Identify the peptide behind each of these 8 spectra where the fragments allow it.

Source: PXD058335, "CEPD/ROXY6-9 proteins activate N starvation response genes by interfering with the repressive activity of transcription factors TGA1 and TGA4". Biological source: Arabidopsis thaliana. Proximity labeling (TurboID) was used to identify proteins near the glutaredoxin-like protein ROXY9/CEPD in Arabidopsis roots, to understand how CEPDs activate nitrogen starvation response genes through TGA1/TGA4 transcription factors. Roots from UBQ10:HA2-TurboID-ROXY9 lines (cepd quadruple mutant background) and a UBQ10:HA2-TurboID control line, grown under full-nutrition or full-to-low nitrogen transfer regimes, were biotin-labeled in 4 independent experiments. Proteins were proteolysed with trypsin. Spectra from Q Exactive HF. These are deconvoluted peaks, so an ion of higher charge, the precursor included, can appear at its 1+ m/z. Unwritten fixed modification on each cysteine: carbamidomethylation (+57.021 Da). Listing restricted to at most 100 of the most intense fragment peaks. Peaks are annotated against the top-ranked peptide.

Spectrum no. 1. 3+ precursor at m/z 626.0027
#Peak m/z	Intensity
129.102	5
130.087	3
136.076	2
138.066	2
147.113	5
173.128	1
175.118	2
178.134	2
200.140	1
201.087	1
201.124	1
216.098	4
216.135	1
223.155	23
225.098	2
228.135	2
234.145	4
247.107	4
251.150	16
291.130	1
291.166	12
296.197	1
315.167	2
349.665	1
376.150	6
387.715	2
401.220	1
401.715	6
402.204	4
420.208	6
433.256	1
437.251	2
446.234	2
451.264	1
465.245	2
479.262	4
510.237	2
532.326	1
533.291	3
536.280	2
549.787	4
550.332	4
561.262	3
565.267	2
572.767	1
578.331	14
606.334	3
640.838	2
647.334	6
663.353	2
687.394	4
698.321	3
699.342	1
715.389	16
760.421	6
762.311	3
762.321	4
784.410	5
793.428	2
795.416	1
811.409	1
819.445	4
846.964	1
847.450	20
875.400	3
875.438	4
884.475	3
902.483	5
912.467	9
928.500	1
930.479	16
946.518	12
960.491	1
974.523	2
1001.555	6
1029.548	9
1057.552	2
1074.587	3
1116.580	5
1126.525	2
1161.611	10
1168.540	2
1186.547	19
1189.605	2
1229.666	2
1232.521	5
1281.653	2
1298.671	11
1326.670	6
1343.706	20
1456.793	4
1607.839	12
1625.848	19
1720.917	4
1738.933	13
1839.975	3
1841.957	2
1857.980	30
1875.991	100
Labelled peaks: y1-H2O 129.102; y1-NH3 130.087; y1 147.113; internal IS-CO 173.128; internal QV-CO 200.140; internal IS 201.124; y2-H2O 216.135; a2 223.155; internal QV 228.135; y2 234.145; b2 251.150; y3 291.166; y6-H2O(2+) 315.167; b7(2+) 401.715; y4 420.208; b4-H2O 433.256; internal SLVH 437.251; b4 451.264; y9-NH3(2+) 465.245; b5-H2O 532.326; y5 533.291; b10-H2O(2+) 549.787; b5 550.332; b11-H2O(2+) 606.334; y6 647.334; b12-H2O(2+) 663.353; b6 687.394; y7 760.421; b7-H2O 784.410; b14(2+) 793.428; y8 847.450; a8 902.483; b8-H2O 912.467; y9-H2O 928.500; b8 930.479; y9 946.518; a9 1001.555; b9 1029.548; y10-NH3 1057.552; y10 1074.587; b10 1116.580; y11 1189.605; b11 1229.666; y12 1326.670; b12 1343.706; b13 1456.793; y15-H2O 1607.839; y15 1625.848; y16-H2O 1720.917; y16 1738.933; prec 1875.991
Best hit: HISLVHS(fo)QVSLNIEGSK 75%; HIS(fo)LVHSQVSLNIEGSK 10%; something else 15%

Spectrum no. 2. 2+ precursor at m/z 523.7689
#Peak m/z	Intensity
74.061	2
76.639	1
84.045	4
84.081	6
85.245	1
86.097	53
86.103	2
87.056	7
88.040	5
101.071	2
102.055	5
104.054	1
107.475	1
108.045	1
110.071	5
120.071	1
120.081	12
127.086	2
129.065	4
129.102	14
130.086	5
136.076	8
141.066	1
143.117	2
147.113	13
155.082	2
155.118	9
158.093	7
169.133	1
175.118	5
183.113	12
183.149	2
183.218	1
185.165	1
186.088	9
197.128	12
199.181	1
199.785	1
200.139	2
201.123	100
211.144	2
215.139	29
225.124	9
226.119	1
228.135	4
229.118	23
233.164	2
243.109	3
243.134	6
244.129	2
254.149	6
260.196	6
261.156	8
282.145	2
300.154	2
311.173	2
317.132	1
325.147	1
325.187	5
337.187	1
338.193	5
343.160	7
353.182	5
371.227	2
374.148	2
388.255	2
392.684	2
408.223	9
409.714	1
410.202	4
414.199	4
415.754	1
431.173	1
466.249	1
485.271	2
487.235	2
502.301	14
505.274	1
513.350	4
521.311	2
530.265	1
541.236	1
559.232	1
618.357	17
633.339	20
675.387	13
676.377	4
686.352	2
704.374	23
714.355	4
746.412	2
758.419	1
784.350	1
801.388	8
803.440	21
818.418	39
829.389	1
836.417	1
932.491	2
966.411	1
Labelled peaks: imm(Q-NH3) 84.045; imm(K-NH3) 84.081; imm(L/I) 86.097; imm(N) 87.056; a1 88.040; imm(Q) 101.071; imm(M) 104.054; y1-H2O 129.102; y1-NH3 130.086; y1 147.113; internal NA-CO 158.093; internal NA 186.088; internal LN-CO 200.139; a2 201.123; internal LN 228.135; b2 229.118; internal NQ 243.109; y2 260.196; b3-H2O 325.147; b3 343.160; y3-NH3 371.227; internal MNQ 374.148; y3 388.255; y7(2+) 409.714; b4 414.199; internal NAMN 431.173; y8(2+) 466.249; y4-NH3 485.271; internal MNQL 487.235; y4 502.301; y5 633.339; y6 704.374; y7-NH3 801.388; y7 818.418
Best hit: N(deam)LNAMNQLK 98%
Share of listed intensity explained: 58% | Bond coverage: 8 of 8

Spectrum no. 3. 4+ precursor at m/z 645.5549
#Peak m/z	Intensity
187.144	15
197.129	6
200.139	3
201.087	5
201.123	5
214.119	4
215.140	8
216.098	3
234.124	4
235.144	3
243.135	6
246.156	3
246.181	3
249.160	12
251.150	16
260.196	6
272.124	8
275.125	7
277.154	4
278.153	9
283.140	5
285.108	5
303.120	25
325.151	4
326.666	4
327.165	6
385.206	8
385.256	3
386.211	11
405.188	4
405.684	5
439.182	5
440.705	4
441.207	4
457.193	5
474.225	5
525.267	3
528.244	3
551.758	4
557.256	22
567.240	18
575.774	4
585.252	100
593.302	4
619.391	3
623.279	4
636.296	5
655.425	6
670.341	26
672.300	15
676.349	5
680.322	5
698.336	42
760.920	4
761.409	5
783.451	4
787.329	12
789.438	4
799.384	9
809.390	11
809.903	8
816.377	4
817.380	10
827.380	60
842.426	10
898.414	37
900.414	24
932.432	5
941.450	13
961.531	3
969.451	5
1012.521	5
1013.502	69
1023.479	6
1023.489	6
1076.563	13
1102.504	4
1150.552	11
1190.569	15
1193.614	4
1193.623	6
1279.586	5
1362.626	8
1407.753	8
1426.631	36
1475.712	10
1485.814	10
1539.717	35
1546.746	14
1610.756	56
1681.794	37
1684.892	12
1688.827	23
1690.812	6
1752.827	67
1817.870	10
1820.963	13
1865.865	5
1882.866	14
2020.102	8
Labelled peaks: internal EA 201.087; internal AAA 214.119; internal IE-CO 215.140; internal IE 243.135; internal HI 251.150; internal EAA 272.124; a2 275.125; y2 278.153; internal PGQ 283.140; b2-H2O 285.108; b2 303.120; internal IEAA 385.206; b7-H2O(2+) 405.188; b7-NH3(2+) 405.684; b4-H2O 439.182; b8-H2O(2+) 440.705; b8-H2O(2+) iso1 441.207; b4 457.193; internal PGQIE 525.267; y4 528.244; a5 557.256; b5-H2O 567.240; y10(2+) 575.774; b5 585.252; a6 670.341; y6 672.300; b6-H2O 680.322; b6 698.336; y7 787.329; a7 799.384; b7 827.380; b8 898.414; y8 900.414; y17-H2O(2+) 932.432; y17(2+) 941.450; b9 969.451; y9 1013.502; y10 1150.552; y11 1279.586; y12-CH4SO 1362.626; y12 1426.631; y13-CH4SO 1475.712; y13 1539.717; y14-CH4SO 1546.746; y14 1610.756; y15 1681.794; y16-CH4SO 1688.827; y16 1752.827; y17-CH4SO 1817.870
Best hit: (fo)-HHPGQIEAAAIM(ox)EHILDGSSYMK 90%
Share of listed intensity explained: 74% | Bond coverage: 17 of 22

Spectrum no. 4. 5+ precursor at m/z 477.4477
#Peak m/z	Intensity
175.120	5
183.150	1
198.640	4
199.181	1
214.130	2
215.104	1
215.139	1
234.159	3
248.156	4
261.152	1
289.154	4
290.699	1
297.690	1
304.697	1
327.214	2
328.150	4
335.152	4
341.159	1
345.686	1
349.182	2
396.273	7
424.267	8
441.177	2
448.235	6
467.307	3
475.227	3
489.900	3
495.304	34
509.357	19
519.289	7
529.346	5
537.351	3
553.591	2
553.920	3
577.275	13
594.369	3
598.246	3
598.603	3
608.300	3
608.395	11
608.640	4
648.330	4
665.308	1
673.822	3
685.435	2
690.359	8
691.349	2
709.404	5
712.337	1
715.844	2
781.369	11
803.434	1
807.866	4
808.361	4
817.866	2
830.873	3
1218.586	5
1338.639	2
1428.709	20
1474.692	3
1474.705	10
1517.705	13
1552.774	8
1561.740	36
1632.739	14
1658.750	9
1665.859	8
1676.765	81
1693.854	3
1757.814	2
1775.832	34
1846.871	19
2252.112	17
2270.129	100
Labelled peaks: none made
Best hit: no peptide assigned

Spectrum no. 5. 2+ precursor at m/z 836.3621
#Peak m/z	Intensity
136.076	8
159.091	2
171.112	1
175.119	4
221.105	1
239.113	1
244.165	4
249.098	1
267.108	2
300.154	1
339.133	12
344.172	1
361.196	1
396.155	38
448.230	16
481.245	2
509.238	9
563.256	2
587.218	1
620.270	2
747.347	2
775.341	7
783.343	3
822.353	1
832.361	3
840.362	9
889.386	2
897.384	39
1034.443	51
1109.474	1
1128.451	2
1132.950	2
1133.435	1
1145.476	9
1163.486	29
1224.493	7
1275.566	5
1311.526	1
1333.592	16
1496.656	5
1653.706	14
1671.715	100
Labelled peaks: imm(Y) 136.076; imm(W) 159.091; internal GI 171.112; y1 175.119; internal EH-CO 239.113; internal EH-H2O 249.098; internal EH 267.108; internal GIE 300.154; b2 339.133; y2-NH3 344.172; y2 361.196; b3 396.155; y3 448.230; a4 481.245; b4 509.238; y4 563.256; b5-H2O 620.270; a6 747.347; b6 775.341; y6 783.343; y7-H2O 822.353; b7 832.361; y7 840.362; b8 889.386; y8 897.384; y9 1034.443; b10 1109.474; y10-H2O 1145.476; y10 1163.486; b11 1224.493; b12 1311.526; y12 1333.592; y13 1496.656; prec 1671.715
Best hit: (fo)-FYGIEHGGGYDSWR 85%; something else 15%
Share of listed intensity explained: 93% | Bond coverage: 12 of 13

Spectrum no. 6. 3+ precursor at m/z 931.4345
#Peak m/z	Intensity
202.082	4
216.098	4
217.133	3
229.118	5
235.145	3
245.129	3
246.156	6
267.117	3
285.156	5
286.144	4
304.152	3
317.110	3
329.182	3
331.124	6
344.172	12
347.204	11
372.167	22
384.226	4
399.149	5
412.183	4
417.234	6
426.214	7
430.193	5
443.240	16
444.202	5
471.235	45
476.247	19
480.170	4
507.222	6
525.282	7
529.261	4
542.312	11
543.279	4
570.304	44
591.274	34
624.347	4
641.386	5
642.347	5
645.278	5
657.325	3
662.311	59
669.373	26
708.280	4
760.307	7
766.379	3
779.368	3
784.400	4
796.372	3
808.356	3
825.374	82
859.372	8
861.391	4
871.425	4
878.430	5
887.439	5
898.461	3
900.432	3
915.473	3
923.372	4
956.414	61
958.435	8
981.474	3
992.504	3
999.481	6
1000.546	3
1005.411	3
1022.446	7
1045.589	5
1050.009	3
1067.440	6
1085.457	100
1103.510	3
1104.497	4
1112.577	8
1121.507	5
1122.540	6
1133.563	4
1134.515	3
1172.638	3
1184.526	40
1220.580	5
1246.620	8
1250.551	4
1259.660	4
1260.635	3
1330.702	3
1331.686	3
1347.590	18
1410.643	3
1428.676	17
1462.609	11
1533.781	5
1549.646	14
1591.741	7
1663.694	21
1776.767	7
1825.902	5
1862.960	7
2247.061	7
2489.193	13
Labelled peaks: internal NS 202.082; internal SQ 216.098; y2 246.156; internal NSD 317.110; internal SQI 329.182; internal DSQ 331.124; a4 344.172; y3 347.204; b4 372.167; internal VDSQ 430.193; a5 443.240; b5 471.235; y4 476.247; internal NSDY 480.170; a6 542.312; b6 570.304; y5 591.274; y6-NH3 645.278; y6 662.311; b7 669.373; b8 784.400; y7 825.374; b9 871.425; y8 956.414; b10-H2O 981.474; b10 999.481; y9-H2O 1067.440; y9 1085.457; b11 1112.577; b14 1428.676; b15 1591.741
Best hit: GGAWVVVDSQINSDYIEMYADETAR with an M+3 precursor 99%
Share of listed intensity explained: 62% | Bond coverage: 18 of 24

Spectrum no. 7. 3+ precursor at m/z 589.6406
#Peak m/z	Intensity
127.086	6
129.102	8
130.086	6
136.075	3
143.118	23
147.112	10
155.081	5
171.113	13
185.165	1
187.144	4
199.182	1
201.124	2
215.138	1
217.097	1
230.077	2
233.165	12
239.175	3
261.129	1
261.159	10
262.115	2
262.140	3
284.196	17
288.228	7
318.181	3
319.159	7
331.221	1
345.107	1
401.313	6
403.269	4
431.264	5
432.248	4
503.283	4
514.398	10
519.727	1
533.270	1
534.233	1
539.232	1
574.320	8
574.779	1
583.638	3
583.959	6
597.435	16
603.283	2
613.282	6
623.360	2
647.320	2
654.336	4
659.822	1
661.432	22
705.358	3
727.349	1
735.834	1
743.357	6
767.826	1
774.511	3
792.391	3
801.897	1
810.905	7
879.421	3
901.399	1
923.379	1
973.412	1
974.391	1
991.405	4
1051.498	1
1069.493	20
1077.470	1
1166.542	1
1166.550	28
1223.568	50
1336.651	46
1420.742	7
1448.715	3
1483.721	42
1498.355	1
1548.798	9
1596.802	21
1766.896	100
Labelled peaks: none made
Best hit: no peptide assigned

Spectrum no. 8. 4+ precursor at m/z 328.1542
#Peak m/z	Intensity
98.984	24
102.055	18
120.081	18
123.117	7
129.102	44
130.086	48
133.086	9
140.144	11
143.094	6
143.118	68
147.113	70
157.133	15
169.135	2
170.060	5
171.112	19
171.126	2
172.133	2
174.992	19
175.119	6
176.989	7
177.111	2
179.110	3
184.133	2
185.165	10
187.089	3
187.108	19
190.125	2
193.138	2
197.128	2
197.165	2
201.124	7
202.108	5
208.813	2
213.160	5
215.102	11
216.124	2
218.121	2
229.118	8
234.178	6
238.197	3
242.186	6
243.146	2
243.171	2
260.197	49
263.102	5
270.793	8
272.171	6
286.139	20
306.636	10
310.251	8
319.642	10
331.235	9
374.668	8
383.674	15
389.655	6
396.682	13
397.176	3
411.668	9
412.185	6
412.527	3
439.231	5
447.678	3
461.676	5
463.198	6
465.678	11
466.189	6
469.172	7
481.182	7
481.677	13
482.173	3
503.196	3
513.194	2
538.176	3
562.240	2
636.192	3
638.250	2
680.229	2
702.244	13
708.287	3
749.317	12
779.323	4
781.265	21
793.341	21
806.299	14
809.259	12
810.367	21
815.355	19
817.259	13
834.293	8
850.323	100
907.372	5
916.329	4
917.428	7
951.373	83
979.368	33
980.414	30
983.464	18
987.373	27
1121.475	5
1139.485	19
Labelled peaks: y1-H2O 129.102; y1-NH3 130.086; a2 143.118; y1 147.113; b2 171.112; y2-H2O 242.186; y2-NH3 243.171; y2 260.197; b3 286.139; y5(2+) 306.636; y3 331.235; y7-H2O(2+) 396.682; y7-NH3(2+) 397.176; y8(2+) 463.198; y7-NH3 793.341; y7 810.367; y8-H2O 907.372; a9 951.373; b9 979.368; y10-H2O 1121.475; y10 1139.485
Best hit: GLDVDPTNEALK + a calcium ion in place of two protons (+37.947 Da) (site open) 90%